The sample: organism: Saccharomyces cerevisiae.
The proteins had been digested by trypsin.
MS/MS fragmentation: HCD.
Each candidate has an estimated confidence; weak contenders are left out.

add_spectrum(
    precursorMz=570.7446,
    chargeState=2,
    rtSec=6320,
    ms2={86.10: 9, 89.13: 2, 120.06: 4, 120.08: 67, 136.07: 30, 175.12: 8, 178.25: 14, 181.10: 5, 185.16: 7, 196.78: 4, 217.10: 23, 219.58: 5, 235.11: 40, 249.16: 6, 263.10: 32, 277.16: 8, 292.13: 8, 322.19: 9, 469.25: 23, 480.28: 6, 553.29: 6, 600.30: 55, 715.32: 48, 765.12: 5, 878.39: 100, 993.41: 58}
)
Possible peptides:
1) FDYDMFFR 99%
Mods: none
Cleavages seen: 7 of 7
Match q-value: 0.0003
Order not shown by the fragments: none
Assignments: imm(F) (120.08), imm(Y) (136.07), y1 (175.12), a2 (235.11), b2 (263.10), y2 (322.19), y3 (469.25), y4 (600.30), y5 (715.32), y6 (878.39), y7 (993.41)